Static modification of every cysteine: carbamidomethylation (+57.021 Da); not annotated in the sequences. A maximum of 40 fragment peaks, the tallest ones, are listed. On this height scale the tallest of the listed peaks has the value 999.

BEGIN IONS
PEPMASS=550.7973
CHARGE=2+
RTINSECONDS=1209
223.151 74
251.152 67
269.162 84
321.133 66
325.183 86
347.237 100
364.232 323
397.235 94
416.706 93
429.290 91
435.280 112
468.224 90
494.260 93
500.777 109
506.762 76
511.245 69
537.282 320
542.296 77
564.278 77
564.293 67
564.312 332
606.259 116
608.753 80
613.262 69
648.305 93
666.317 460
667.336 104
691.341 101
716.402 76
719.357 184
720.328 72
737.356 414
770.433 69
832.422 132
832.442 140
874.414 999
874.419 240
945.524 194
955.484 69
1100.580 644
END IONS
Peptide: LLHAEGPNLH (very high)
Explained intensity: 67%
Backbone bonds with an ion: 7 of 9
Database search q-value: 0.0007
Source protein: AMP nucleosidase (amn, A0A0H3C461)
Species: Caulobacter vibrioides
Measured neutral mass: 1099.580 Da
Specificity: one end was not made by the enzyme
Ions assigned: 269.162 is y2; 537.282 is y5; 666.317 is y6; 737.356 is y7; 874.414 is y8; 494.260 is y9^2+; 364.232 is b3; 435.280 is b4; 564.312 is b5; 832.422 is b8; 945.524 is b9; 251.152 is y2-H2O; 648.305 is y6-H2O; 719.357 is y7-H2O; 720.328 is y7-NH3; 1100.580 is p

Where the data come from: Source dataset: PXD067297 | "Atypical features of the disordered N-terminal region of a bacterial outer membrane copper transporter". The specimen is from Caulobacter vibrioides NA1000. Sample conditions: strain: NA1000; medium: PYE. Cleavage enzyme: trypsin. Mass spectrometer: timsTOF Pro.